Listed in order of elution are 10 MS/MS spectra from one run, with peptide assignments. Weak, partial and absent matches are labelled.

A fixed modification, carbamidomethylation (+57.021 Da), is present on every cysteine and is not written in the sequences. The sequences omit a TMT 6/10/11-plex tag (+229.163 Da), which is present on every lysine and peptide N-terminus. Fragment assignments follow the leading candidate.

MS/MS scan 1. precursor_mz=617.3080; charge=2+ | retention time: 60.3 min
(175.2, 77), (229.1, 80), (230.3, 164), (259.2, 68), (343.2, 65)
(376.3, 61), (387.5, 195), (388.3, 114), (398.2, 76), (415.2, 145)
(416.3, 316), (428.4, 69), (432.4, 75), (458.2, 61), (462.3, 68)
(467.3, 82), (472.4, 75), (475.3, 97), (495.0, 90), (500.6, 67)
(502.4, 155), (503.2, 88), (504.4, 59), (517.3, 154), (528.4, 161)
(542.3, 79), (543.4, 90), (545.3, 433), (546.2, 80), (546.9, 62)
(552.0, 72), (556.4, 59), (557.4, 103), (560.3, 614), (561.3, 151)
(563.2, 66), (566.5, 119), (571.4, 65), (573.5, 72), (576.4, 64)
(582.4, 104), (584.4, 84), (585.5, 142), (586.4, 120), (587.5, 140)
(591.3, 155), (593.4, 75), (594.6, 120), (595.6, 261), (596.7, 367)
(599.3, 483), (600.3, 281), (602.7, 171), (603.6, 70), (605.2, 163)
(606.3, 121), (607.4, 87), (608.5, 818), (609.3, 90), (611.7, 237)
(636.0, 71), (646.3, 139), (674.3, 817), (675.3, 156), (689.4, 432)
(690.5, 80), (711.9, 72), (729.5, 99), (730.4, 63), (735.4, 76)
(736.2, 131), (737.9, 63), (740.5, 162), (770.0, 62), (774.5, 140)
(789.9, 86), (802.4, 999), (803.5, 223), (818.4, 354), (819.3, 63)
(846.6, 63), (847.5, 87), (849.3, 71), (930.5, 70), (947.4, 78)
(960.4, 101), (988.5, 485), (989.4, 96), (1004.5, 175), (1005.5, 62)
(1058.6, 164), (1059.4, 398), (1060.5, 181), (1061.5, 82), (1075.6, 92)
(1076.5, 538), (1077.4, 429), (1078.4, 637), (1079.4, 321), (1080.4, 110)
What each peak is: 175.2 y1 +R, 560.3 y4 +QWA, 689.4 y5 +E, 818.4 y6 +E, 947.4 y7 +E, 416.3 b2 +GE, 545.3 b3 +E, 674.3 b4 +E, 802.4 b5 +Q, 988.5 b6 +W, 1059.4 b7 +A, 229.1 y2-NH3, 415.2 y3-NH3, 542.3 y4-H2O, 930.5 y7-NH3, 398.2 b2-H2O, 259.2 a1, 517.3 a3, 646.3 a4, 960.4 a6, 608.5 precursor-H2O^2+, 546.2 b3 isotope, 561.3 y4 isotope, 675.3 b4 isotope, 690.5 y5 isotope, 803.5 b5 isotope, 819.3 y6 isotope, 989.4 b6 isotope, 1060.5 b7 isotope
Call: GEEEQWAR
Confidence in the match: secure
Competing matches: -
Cleavages seen: 7 of 7; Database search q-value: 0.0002; Taxon: Homo sapiens; Neutral mass: 1232.601 Da; Residues whose order the peaks leave open: none

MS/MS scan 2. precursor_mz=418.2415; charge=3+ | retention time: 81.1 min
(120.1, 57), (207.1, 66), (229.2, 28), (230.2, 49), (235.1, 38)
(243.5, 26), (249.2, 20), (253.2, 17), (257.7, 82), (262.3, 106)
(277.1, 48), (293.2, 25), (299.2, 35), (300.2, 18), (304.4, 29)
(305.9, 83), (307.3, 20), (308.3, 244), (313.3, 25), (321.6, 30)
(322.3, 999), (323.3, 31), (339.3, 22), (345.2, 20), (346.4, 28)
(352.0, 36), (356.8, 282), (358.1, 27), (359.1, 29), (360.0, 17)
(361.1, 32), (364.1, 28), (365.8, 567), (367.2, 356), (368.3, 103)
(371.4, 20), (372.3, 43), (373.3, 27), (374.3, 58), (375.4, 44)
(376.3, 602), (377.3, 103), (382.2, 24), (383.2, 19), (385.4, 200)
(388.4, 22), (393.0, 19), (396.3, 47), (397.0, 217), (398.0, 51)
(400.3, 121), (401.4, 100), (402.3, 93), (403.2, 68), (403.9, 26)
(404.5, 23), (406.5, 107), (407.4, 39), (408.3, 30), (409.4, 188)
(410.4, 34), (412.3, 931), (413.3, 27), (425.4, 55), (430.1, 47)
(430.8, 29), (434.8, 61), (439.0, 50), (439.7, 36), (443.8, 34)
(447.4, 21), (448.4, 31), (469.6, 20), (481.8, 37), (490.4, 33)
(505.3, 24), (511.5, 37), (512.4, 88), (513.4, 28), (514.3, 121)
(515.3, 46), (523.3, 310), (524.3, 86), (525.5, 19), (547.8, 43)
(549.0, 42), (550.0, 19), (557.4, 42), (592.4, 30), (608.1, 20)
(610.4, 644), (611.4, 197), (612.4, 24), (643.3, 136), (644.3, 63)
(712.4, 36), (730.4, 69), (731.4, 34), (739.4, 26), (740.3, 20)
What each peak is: no ion series assigned
Call: no peptide assigned
Neutral mass: 1251.703 Da

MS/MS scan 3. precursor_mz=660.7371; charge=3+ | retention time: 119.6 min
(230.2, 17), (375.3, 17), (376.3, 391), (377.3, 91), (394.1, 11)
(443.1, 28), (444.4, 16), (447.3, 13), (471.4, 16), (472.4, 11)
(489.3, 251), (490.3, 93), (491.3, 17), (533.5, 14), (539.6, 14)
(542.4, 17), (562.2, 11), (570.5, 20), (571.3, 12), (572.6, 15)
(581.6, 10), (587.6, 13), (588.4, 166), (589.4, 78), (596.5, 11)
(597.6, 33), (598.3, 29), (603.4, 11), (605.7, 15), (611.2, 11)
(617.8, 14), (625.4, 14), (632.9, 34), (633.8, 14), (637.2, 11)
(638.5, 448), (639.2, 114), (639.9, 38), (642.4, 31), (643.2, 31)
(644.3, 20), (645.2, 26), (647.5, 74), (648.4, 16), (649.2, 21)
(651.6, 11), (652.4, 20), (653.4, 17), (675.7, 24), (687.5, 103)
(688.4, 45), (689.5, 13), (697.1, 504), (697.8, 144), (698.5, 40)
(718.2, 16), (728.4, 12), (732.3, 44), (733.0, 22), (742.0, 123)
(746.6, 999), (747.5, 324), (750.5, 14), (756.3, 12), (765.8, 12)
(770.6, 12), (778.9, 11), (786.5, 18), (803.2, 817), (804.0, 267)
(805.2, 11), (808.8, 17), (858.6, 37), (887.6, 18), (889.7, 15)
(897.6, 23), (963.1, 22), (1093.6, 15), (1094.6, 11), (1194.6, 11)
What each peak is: 376.3 y1 +K, 489.3 y2 +L, 588.4 y3 +V, 687.5 y4 +V, 443.1 b2 +NV, 897.6 b6, 647.5 b10^2+, 697.1 b11^2+ +V, 746.6 b12^2+ +V, 803.2 b13^2+ +L, 570.5 y3-H2O, 638.5 b10-H2O^2+, 377.3 y1 isotope, 490.3 y2 isotope, 589.4 y3 isotope, 688.4 y4 isotope
Call: NVPQNDPVTVVVLK
Confidence in the match: probable
Competing matches: -
Cleavages seen: 6 of 13; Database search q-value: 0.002; Taxon: Homo sapiens; Neutral mass: 1979.189 Da; Residues whose order the peaks leave open: N1-V2, P3-D6, P7-V10

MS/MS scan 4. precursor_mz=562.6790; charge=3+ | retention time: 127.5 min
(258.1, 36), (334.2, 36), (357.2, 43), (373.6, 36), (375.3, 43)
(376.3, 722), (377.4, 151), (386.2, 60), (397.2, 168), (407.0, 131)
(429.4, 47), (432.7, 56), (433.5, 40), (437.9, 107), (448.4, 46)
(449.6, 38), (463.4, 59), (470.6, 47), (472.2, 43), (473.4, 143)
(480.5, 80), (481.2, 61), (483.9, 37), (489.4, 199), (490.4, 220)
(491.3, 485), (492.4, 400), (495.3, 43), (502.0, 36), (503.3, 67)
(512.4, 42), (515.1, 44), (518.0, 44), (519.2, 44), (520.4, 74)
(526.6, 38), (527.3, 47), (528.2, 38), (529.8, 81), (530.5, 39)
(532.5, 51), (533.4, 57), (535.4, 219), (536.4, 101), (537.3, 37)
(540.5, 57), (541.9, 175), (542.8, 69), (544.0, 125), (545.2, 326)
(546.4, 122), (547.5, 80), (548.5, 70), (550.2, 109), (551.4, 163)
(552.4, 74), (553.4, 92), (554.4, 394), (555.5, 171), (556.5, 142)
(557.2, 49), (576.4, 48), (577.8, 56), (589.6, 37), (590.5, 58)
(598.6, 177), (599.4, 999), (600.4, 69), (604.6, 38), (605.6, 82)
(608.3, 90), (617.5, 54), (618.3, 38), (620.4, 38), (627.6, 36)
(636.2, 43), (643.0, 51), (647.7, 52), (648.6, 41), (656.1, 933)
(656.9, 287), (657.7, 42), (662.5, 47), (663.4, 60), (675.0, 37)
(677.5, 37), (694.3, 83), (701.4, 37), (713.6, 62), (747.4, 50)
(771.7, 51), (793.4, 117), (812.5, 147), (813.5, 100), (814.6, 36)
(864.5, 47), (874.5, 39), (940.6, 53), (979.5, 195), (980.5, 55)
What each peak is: 376.3 y1 +K, 489.4 y2 +L, 617.5 y3 +Q, 874.5 y5 +QE, 437.9 y5^2+, 544.0 y7^2+ +LV, 608.3 y8^2+ +Q, 713.6 b4, 812.5 b5 +V, 407.0 b5^2+, 940.6 b6 +Q, 656.1 b9^2+ +EQL, 599.4 b8^2+ or y3-H2O, 377.4 y1 isotope
Call: LEQLVQEQLK
Confidence in the match: secure
Competing matches: -
Cleavages seen: 8 of 9; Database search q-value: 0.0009; Taxon: Homo sapiens; Neutral mass: 1685.015 Da; Residues whose order the peaks leave open: L1-E2

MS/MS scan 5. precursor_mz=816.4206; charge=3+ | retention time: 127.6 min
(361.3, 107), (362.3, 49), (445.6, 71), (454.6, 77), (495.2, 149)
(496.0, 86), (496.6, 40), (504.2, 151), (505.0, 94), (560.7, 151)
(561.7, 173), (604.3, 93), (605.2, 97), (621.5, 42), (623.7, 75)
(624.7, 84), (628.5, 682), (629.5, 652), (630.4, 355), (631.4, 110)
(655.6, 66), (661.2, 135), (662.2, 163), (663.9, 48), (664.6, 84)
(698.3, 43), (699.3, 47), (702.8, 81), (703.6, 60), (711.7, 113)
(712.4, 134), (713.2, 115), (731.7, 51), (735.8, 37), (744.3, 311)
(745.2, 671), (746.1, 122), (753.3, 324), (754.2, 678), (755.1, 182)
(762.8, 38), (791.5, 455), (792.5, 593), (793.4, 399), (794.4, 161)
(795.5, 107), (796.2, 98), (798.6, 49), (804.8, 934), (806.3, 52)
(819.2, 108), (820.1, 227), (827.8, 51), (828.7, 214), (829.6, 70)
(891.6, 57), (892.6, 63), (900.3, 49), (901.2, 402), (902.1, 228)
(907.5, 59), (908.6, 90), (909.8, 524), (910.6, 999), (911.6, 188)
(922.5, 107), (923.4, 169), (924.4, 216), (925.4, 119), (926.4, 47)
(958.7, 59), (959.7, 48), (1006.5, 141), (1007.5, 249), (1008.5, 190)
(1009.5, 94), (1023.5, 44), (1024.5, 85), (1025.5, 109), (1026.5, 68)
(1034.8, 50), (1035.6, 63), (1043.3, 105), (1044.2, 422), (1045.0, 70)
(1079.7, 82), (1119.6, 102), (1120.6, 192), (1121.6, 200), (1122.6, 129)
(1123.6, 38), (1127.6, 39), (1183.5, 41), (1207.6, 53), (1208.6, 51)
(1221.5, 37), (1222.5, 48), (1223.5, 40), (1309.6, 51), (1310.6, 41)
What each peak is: no ion series assigned
Call: none found
Neutral mass: 2446.240 Da

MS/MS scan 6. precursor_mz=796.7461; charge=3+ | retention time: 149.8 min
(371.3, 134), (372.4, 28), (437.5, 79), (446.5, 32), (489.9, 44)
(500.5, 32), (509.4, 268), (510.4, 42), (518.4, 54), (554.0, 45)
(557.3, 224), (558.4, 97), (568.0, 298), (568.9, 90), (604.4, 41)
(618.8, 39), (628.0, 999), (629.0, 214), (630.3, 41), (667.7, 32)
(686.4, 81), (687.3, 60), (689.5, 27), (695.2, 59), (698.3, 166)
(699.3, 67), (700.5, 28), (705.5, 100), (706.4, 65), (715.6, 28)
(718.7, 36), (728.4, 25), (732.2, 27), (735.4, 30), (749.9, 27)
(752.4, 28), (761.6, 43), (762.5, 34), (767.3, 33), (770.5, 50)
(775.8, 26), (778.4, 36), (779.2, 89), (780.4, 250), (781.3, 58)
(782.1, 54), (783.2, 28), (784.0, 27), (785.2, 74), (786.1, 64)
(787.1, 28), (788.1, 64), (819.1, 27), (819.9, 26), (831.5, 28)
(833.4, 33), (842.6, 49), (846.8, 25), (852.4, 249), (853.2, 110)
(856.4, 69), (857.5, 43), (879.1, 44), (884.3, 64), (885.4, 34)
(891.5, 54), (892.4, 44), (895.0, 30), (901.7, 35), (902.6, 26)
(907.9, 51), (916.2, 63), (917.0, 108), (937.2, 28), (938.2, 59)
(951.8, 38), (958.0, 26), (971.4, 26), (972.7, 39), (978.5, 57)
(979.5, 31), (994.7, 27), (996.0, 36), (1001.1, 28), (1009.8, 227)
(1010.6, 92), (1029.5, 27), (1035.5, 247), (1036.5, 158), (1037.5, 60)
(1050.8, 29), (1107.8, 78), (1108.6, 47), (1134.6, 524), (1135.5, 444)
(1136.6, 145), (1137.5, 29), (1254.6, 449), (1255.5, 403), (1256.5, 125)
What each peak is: 371.3 y3 +PVR, 557.3 y4 +W, 686.4 y5 +E, 856.4 y7 +GL, 971.4 y8 +D, 1254.6 y11 +PEG, 628.0 y11^2+, 604.4 b3 +QVF, 705.5 b4 +T, 891.5 b5 +W, 978.5 b6 +S, 1035.5 b7 +G, 1134.6 b8 +V, 568.0 b8^2+, 852.4 b14^2+, 1009.8 b16^2+ +EW, 372.4 y3 isotope, 558.4 y4 isotope, 857.5 y7 isotope, 979.5 b6 isotope, 1036.5 b7 isotope, 1135.5 b8 isotope, 1255.5 y11 isotope
Call: QVFTWSGVPEGDGLEWPVR
Confidence in the match: secure
Competing matches: -
Cleavages seen: 11 of 18; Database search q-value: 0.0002; Taxon: Homo sapiens; Neutral mass: 2387.216 Da; Residues whose order the peaks leave open: Q1-F3, P9-G11, G13-L14, P17-R19

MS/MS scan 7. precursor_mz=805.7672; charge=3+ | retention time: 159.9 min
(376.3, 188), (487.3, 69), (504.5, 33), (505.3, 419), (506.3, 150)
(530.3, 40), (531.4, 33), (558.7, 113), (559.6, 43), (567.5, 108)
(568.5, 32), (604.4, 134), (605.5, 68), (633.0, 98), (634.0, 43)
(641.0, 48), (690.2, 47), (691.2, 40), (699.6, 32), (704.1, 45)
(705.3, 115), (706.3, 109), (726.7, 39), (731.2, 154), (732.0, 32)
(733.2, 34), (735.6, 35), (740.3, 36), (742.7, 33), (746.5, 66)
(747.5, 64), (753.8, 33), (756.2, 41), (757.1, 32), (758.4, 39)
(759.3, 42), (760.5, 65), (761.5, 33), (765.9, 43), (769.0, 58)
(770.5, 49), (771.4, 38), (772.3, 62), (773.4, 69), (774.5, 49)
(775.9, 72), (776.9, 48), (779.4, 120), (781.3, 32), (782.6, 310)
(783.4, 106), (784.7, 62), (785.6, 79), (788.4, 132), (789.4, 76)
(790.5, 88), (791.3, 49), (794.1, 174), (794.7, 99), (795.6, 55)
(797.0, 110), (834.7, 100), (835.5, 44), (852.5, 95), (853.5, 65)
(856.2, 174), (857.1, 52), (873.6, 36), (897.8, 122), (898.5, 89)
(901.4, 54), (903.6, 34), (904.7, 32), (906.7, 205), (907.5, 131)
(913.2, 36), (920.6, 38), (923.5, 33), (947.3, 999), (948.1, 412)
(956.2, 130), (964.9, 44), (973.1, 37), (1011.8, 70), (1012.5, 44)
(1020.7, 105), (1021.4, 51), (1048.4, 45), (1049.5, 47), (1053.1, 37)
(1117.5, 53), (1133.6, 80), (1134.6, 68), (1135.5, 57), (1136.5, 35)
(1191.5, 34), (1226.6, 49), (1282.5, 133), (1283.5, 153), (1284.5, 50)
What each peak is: 376.3 y1 +K, 505.3 y2 +E, 604.4 y3 +V, 705.3 y4 +T, 852.5 y5 +F, 923.5 y6 +A, 1133.6 y8 +PL, 567.5 y8^2+, 772.3 b5, 901.4 b6 +E, 1048.4 b7 +F, 1282.5 b9 +SF, 782.6 b12^2+ +PLA, 856.2 b13^2+ +F, 906.7 b14^2+ +T, 956.2 b15^2+ +V, 1020.7 b16^2+ +E, 487.3 y2-H2O, 1117.5 b8-H2O, 633.0 b9-H2O^2+, 947.3 b15-H2O^2+, 506.3 y2 isotope, 605.5 y3 isotope, 853.5 y5 isotope, 1134.6 y8 isotope
Call: EGEQVEFSFPLAFTVEK
Confidence in the match: secure
Competing matches: -
Cleavages seen: 10 of 16; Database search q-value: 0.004; Taxon: Homo sapiens; Neutral mass: 2414.280 Da; Residues whose order the peaks leave open: E1-V5, S8-F9, P10-L11

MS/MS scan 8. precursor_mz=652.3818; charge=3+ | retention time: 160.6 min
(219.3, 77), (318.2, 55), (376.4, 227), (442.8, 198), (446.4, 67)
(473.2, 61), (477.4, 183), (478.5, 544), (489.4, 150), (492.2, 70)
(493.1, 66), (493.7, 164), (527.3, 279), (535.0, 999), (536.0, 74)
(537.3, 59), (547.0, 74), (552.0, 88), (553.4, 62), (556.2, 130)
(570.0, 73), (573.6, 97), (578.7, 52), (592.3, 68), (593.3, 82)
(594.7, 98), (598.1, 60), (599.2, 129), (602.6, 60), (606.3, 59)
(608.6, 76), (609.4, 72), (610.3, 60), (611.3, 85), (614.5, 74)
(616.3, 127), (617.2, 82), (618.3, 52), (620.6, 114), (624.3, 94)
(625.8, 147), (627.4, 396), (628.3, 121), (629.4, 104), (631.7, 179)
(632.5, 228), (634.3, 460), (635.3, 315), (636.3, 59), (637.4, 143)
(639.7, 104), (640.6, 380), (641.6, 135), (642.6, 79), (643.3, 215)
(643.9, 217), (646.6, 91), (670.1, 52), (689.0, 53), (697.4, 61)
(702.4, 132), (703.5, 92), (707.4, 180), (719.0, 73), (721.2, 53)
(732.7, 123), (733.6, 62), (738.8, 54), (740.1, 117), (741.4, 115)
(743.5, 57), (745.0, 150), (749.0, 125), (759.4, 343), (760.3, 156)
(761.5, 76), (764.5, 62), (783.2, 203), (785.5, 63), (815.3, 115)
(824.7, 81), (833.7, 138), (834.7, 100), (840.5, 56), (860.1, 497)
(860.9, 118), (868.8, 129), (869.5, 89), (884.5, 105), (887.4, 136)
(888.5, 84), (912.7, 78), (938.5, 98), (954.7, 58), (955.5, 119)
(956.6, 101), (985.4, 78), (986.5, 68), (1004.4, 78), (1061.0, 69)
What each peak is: 219.3 y2 +SL, 492.2 y5 +TTA, 702.4 y7 +PL, 759.4 y8 +G, 887.4 y9 +Q, 785.5 b5, 884.5 b6 +V, 955.5 b7 +A, 478.5 b7^2+, 535.0 b8^2+ +I, 599.2 b9^2+ +Q, 627.4 b10^2+ +G, 732.7 b12^2+ +PL, 783.2 b13^2+ +T, 833.7 b14^2+ +T, 912.7 b16^2+ +AS, 824.7 b14-H2O^2+, 860.1 b15-H2O^2+, 869.5 b15^2+ or y9-H2O, 646.6 precursor-H2O^3+, 760.3 y8 isotope, 888.5 y9 isotope
Call: IEIEAVAIQGPLTTASL
Confidence in the match: probable
Competing matches: -
Cleavages seen: 11 of 16; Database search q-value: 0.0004; Taxon: Homo sapiens; Neutral mass: 1954.124 Da; Residues whose order the peaks leave open: I1-A5, P11-L12

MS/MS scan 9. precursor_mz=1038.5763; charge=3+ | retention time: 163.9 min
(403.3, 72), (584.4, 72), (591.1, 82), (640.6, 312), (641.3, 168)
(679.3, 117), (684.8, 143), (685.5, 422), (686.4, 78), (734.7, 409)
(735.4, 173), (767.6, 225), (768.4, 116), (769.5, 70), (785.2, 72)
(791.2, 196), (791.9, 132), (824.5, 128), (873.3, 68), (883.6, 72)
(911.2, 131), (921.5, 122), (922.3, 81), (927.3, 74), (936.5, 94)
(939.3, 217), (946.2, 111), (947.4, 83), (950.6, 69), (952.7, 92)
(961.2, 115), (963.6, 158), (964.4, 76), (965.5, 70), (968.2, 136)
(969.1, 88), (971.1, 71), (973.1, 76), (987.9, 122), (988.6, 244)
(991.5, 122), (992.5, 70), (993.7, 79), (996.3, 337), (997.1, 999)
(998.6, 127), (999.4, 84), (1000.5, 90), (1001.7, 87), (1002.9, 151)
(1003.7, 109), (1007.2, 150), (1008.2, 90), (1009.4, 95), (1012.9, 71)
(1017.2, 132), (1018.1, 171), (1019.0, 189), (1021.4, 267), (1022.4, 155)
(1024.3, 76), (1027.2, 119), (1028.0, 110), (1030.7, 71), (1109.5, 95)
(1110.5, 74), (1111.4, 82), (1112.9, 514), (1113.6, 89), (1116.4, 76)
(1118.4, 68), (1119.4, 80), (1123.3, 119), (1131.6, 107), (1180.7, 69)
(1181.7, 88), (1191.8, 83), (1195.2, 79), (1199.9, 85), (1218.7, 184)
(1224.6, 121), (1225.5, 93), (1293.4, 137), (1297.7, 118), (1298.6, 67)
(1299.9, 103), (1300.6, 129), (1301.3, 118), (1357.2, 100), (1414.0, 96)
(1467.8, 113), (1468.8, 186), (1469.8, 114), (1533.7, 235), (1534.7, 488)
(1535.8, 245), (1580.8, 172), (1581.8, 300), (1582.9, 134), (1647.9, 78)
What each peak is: 403.3 y3 +LDR, 679.3 y5 +YL, 921.5 y7 +NQ, 1109.5 y9 +ST, 1224.6 y10 +D, 1533.7 y13 +PVI, 767.6 y13^2+, 873.3 y15^2+ +VL, 1030.7 y19^2+, 1116.4 y21^2+ +DG, 584.4 b3 +QIL, 1111.4 b9, 1297.7 b11 +SV, 1467.8 b13 +AV, 734.7 b13^2+, 1580.8 b14 +L, 791.2 b14^2+, 1002.9 b18^2+, 1299.9 b23^2+, 922.3 y7 isotope, 1110.5 y9 isotope, 1225.5 y10 isotope, 1298.6 b11 isotope
Call: QILGQLDGGSVAVLPVIDSTNQYLLDR
Confidence in the match: probable
Competing matches: -
Cleavages seen: 14 of 26; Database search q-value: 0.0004; Taxon: Escherichia coli; Neutral mass: 3112.707 Da; Residues whose order the peaks leave open: Q1-L3, G4-L6, D7-G8, S10-V11, P15-I17, S19-T20, N21-Q22, L25-R27

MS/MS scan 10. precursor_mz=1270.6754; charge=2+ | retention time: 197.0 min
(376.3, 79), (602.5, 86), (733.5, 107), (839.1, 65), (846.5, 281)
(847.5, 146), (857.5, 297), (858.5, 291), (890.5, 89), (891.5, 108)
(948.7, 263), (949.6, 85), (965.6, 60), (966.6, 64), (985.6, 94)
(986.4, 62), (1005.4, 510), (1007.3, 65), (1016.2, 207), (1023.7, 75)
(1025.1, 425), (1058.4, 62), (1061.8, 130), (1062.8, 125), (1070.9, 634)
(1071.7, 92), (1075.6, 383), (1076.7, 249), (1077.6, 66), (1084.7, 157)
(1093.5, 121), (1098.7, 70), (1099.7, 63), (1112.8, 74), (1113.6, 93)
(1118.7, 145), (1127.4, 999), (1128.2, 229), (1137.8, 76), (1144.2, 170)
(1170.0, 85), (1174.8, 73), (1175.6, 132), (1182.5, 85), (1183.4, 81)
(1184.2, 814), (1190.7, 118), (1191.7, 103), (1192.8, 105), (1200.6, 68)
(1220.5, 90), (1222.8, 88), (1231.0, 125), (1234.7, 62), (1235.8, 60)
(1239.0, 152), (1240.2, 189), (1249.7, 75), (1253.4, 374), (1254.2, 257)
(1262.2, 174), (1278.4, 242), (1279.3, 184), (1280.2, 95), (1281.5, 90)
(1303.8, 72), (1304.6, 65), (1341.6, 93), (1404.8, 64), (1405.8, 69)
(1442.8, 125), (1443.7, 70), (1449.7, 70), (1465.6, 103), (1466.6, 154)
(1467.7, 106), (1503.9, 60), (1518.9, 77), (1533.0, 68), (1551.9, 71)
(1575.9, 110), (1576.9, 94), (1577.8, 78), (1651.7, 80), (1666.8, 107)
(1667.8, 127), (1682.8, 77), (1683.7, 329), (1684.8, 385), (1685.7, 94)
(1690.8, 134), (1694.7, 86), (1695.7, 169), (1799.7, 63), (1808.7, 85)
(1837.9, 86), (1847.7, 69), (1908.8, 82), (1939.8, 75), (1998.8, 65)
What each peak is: no ion series assigned
Call: unassigned
Neutral mass: 2539.336 Da

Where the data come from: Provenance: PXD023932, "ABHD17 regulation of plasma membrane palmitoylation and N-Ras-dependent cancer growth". Taxon: Homo sapiens. The sample: strain: OCI-AML3; material: cells. Protease: trypsin. Acquired with CID fragmentation. Fragment masses are of low resolution, good to about 0.5 m/z.